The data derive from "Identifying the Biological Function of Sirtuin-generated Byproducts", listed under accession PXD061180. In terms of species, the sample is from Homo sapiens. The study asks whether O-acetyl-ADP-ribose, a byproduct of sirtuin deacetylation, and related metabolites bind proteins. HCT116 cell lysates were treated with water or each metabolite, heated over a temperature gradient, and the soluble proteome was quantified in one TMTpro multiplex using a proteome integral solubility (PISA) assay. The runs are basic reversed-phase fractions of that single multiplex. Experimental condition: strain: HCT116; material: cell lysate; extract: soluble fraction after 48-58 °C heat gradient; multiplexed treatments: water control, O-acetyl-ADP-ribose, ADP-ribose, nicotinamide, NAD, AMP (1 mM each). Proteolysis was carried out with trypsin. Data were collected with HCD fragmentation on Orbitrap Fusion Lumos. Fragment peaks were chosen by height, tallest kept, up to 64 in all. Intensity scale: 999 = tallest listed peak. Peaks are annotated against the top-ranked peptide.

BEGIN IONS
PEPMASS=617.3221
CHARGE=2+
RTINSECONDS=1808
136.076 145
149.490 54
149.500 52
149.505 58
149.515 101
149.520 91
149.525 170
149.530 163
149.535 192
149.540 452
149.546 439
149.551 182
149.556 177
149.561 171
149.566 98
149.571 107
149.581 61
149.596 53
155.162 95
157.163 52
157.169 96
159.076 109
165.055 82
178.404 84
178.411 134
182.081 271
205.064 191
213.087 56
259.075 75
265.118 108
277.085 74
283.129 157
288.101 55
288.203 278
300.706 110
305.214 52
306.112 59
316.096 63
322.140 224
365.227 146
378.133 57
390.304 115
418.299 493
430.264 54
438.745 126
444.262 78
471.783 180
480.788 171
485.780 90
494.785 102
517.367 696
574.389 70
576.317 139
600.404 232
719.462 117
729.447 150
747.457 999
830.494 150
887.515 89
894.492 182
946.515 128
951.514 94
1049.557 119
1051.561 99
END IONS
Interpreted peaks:
182.081 → y1
283.129 → y2
418.299 → b1
517.367 → b2
747.457 → b4
894.492 → b5
951.514 → b6
265.118 → y2-H2O
322.140 → y3-H2O
600.404 → b3-H2O
729.447 → b4-H2O
830.494 → b5-CH4SO
887.515 → b6-CH4SO
390.304 → a1
719.462 → a4
288.101 → internal M(+15.99)GT-H2O
306.112 → internal M(+15.99)GT
378.133 → internal TEM(+15.99)
136.076 → imm(Y)
305.214 → cleaved tag
Ranking:
1) (+304.21)-LVTEM(+15.99)GTY (almost certain)
Calculated mass: 1232.6283 Da
Share of listed intensity explained: 44%
Bond coverage: 6 of 7
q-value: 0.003
Protein match: Coatomer subunit beta (COPB1, P53618)
Position in protein: 514-521